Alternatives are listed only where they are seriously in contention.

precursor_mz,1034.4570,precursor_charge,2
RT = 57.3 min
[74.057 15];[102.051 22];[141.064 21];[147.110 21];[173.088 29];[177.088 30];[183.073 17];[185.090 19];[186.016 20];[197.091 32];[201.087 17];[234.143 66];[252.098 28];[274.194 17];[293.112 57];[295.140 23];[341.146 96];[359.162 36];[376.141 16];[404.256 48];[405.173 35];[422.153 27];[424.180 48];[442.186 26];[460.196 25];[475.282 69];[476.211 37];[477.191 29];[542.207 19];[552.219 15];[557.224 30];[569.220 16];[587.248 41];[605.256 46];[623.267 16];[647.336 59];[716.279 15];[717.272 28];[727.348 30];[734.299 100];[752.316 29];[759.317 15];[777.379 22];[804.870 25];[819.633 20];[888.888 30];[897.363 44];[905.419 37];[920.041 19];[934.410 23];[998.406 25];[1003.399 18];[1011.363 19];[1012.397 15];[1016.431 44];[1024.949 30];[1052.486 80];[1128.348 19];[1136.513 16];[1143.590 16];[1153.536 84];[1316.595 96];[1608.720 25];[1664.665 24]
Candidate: EAGTTYEYTFEEGDAGISK
Estimated confidence: almost certain, 99%
Other contenders: nothing close
Precursor mass error: +1.8 ppm; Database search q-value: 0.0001; From protein: Halocyanin (petE, I3R2S6); Residues: 117-135; Protein's organism: Haloferax mediterranei
Interpreted peaks: 183.073 [b2-H2O], 201.087 [b2], 234.143 [y2], 293.112 [internal YE], 341.146 [b4-H2O], 359.162 [b4], 404.256 [y4], 442.186 [b5-H2O], 460.196 [b5], 475.282 [y5], 557.224 [internal TYEY], 605.256 [b6-H2O], 623.267 [b6], 647.336 [y7], 734.299 [b7-H2O], 752.316 [b7], 804.870 [y14++], 897.363 [b8-H2O], 905.419 [y9], 934.410 [y17++], 998.406 [b9-H2O], 1016.431 [b9], 1052.486 [y10], 1136.513 [y11-NH3], 1153.536 [y11], 1316.595 [y12], 1608.720 [y14], 1664.665 [b15]

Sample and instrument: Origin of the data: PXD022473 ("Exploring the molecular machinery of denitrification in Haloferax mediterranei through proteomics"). In terms of species, the sample is from Haloferax mediterranei ATCC 33500. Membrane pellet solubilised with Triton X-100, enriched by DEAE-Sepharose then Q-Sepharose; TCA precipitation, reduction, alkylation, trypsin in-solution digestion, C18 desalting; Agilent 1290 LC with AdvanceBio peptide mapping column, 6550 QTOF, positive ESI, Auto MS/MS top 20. Conditions of this sample: strain: R-4 (ATCC 33500); material: membrane fraction (detergent micelles); genotype: wild type; treatment: anaerobic with 50 mM nitrate (denitrifying); time: 6 days anaerobic incubation; medium: 20% salt water with 0.5% yeast extract; extract: Triton X-100 solubilised membrane proteins; method: reversed-phase peptide LC, positive ESI QTOF, Auto MS/MS. Proteolysis was carried out with trypsin. Method used for fragmentation: CID.